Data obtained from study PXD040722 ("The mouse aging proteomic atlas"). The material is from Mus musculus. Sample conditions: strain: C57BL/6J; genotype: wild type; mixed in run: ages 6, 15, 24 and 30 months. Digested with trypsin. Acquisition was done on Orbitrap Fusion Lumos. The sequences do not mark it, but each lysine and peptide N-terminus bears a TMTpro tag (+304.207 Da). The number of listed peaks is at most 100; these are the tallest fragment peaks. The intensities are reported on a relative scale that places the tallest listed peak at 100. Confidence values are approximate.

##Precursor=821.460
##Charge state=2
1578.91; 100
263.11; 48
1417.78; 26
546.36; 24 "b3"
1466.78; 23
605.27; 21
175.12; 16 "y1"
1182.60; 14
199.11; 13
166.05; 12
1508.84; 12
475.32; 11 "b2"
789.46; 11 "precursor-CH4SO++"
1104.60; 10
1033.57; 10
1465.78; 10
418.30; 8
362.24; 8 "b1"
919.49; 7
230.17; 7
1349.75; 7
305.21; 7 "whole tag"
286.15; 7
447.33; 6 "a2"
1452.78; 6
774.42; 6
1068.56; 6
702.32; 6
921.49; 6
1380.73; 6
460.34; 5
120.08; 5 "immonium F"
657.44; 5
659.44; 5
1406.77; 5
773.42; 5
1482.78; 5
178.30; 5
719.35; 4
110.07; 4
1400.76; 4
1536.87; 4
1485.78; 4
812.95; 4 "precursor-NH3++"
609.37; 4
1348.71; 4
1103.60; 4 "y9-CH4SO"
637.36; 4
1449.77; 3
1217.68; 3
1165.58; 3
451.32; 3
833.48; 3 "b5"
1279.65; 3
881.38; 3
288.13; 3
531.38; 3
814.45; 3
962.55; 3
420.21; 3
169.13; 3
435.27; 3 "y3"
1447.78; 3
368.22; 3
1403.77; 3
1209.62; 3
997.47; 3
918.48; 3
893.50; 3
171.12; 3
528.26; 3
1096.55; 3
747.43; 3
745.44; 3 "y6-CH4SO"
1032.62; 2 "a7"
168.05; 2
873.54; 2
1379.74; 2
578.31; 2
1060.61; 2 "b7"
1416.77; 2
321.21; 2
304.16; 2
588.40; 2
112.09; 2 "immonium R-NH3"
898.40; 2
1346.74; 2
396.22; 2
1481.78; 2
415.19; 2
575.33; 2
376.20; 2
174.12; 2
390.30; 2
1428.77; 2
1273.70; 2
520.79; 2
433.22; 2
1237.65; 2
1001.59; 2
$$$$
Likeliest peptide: GIAPW(+3.99)QVM(+15.99)LFR
Confidence: weak